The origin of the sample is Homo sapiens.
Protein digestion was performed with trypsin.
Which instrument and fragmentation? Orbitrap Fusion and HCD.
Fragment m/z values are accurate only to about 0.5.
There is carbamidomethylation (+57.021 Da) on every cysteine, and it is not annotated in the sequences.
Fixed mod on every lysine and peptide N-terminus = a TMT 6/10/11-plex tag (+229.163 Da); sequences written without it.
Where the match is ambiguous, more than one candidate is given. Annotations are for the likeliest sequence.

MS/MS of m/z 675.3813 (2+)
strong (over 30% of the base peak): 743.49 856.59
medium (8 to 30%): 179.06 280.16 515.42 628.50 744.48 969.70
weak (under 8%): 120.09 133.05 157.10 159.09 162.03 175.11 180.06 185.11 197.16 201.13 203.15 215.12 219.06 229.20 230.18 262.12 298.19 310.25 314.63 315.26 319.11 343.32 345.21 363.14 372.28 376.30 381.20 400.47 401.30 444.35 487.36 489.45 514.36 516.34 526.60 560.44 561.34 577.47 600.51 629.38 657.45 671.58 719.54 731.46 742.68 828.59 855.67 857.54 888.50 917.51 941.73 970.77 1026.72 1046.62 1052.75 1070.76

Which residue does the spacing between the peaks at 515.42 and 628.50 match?
Between the peaks lies a gap of 113.08, matching leucine or isoleucine (L/I), for which the residue mass is 113.08.

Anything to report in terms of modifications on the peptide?
None to report.

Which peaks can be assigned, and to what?
179.06,y1+
262.12,y2-H2O+
280.16,y2+
315.26,a1+
343.32,b1+
363.14,y3-H2O+
381.20,y3+
444.35,b2+
515.42,b3+
516.34,b3+ isotope
628.50,b4+
629.38,b4+ isotope
743.49,b5+
744.48,b5+ isotope
828.59,a6+
856.59,b6+
857.54,b6+ isotope
941.73,a7+
969.70,b7+
970.77,b7+ isotope
1052.75,b8-H2O+
1070.76,b8+

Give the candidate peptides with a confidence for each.
* LTAIDILTTC - firm, 99%

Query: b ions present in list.
b1, b2, b3, b4, b5, b6, b7 and b8.

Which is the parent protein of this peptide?
U5 small nuclear ribonucleoprotein 200 kDa helicase (SNRNP200, O75643), residues 1571 to 1580.